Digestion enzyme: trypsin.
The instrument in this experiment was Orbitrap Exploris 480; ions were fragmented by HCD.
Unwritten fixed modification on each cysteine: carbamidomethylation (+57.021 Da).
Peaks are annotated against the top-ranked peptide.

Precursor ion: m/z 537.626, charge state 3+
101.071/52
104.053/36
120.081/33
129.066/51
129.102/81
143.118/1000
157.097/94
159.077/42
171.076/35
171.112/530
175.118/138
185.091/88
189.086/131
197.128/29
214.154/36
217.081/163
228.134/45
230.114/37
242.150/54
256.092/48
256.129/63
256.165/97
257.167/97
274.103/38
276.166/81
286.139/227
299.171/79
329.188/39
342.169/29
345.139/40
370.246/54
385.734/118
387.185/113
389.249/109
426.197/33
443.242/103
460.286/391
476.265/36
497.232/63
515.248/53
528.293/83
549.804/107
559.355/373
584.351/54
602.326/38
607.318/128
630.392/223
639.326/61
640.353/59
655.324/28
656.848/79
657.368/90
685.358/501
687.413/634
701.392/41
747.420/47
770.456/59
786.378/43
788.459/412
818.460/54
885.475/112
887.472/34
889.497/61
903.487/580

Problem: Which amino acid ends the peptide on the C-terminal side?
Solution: R (arginine).

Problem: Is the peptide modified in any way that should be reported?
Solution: No, nothing to report.

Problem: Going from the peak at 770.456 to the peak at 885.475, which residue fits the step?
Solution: Measured gap 115.019 versus residue mass 115.027: a match to aspartate (D).

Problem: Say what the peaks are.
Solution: 175.118: y1, 657.368: y6, 329.188: y6++, 770.456: y7, 385.734: y7++, 885.475: y8, 443.242: y8++, 549.804: y10++, 607.318: y11++, 656.848: y12++, 685.358: y13++, 129.066: b2, 242.150: b3, 299.171: b4, 640.353: y6-NH3, 101.071: a2, 214.154: a3, 228.134: internal GIG, 230.114: internal AAS

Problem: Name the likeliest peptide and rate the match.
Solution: AGIGVDNVDIPAASRR, 99%
Likely also present: GLDTGAVALTR (2+), giving 171.112: b2, 276.166: y2, 286.139: b3, 387.185: b4, 389.249: y3, 460.286: y4, 559.355: y5, 630.392: y6, 687.413: y7, 788.459: y8, 903.487: y9